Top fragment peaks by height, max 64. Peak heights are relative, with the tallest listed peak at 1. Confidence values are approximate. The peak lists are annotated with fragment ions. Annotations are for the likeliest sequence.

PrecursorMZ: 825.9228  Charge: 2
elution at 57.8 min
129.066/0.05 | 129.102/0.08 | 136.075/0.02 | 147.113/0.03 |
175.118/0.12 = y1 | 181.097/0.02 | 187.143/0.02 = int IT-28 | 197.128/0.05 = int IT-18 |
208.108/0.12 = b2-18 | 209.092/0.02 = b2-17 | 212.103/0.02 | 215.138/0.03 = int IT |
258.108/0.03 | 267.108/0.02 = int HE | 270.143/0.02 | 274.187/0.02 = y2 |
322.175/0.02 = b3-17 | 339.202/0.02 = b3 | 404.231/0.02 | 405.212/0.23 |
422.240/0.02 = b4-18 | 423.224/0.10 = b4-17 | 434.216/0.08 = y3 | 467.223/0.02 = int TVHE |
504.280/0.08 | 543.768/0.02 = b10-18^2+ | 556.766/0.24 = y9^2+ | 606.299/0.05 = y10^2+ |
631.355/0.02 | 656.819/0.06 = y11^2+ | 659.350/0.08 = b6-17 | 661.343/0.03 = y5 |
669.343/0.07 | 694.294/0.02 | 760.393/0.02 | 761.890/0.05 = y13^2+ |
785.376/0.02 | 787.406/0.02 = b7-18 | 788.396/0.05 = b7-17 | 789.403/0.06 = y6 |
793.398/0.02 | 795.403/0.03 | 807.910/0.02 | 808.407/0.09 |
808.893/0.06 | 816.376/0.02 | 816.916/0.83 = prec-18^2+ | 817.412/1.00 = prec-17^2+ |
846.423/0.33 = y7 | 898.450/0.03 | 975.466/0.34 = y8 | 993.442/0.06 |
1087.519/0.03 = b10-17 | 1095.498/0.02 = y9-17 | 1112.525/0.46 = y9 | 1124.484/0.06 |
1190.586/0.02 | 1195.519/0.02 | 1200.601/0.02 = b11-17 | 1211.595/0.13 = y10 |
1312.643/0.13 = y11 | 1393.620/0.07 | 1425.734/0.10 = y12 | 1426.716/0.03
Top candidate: QPITVHEGQNIC(+57.02)VR
ID confidence: very high, 99%
Modified residues: carbamidomethylation on C12; Calculated mass: 1649.8308 Da; Precursor error: +0.2 ppm; Protein: Protein arginine N-methyltransferase 5 (Prmt5, Q8CIG8); Taxon: Mus musculus; Neutral mass: 1649.831 Da

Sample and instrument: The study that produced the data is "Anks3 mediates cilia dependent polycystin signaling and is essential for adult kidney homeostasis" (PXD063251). Sample: Mus musculus. Sample conditions: strain: Pkd1 flox/flox; Pax8rtTA; TetOCre; material: primary kidney cell culture; extract: anti-Anks3 immunoprecipitate, 75 kDa gel band. The protein sample was treated with trypsin for digestion. Measurements were performed with Q Exactive Plus as the instrument.